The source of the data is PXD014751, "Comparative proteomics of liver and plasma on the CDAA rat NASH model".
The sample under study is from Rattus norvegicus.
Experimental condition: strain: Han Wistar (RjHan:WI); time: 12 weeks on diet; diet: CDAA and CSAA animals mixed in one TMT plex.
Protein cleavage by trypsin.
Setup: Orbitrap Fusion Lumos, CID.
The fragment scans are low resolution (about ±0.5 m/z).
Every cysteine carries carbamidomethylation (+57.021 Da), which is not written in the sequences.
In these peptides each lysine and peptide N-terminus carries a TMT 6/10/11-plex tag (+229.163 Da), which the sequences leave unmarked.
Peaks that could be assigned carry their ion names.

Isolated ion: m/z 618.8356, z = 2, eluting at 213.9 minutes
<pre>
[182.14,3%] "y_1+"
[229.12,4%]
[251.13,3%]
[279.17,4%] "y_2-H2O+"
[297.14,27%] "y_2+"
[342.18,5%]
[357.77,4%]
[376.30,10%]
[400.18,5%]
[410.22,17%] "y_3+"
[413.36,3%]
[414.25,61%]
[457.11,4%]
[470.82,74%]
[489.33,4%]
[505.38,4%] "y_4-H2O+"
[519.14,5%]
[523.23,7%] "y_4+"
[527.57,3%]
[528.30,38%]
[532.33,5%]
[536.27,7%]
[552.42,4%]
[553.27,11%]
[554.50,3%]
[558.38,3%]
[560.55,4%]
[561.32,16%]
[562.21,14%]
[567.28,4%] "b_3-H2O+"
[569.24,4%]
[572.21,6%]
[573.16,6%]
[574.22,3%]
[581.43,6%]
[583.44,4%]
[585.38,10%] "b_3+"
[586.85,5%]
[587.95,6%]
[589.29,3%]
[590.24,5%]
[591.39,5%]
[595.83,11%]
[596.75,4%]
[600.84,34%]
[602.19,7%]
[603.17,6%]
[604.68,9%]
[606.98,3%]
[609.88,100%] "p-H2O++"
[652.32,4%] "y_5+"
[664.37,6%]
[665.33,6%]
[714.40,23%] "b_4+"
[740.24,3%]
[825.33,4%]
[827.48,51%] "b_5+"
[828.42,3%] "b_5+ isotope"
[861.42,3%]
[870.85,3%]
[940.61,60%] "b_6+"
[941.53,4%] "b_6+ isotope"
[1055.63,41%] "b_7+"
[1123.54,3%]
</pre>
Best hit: NLQEILDY [99%]
Precursor error: -2.8 ppm
Backbone bonds with an ion: 5 of 7
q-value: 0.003